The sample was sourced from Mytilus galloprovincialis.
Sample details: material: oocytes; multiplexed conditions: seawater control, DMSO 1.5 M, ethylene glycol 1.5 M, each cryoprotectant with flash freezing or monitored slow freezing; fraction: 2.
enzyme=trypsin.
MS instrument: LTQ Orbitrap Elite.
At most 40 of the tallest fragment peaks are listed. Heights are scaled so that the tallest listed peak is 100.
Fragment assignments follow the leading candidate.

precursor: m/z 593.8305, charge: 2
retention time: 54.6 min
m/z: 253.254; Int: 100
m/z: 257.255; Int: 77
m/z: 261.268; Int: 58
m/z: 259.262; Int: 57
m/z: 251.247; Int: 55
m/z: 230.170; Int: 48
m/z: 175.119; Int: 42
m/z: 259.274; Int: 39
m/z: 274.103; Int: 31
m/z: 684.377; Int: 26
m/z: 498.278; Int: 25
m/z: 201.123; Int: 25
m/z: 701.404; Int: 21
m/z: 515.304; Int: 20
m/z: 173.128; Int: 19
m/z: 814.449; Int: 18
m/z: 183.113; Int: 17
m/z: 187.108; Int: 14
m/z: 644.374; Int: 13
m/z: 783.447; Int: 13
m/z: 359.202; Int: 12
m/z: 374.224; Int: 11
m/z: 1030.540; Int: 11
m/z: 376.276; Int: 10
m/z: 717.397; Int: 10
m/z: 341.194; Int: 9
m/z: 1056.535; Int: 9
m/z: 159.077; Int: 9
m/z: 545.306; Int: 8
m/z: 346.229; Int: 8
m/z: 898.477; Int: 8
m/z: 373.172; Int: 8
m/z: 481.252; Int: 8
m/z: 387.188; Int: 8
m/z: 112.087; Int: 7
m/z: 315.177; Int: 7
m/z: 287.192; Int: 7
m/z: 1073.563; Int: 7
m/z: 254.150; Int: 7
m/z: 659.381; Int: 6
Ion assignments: [(175.119, "y1 +R"), (515.304, "y4 +PSR"), (701.404, "y6 +SV"), (1073.563, "y10"), (201.123, "b2 +LS"), (387.188, "b4 +AD"), (498.278, "y4-NH3"), (684.377, "y6-NH3"), (783.447, "y7-NH3"), (898.477, "y8-NH3"), (1056.535, "y10-NH3"), (183.113, "b2-H2O"), (254.150, "b3-H2O"), (173.128, "a2"), (274.103, "internal SAD"), (341.194, "internal PSR"), (373.172, "internal SADV"), (112.087, "immonium R-NH3")]
Sequences that fit: {"LSADVSVPSRR": "near certain, 99%"}
Molecular formula: C49H87N17O17
Calculated monoisotopic mass: 1185.6466 Da
Matched intensity: 34%
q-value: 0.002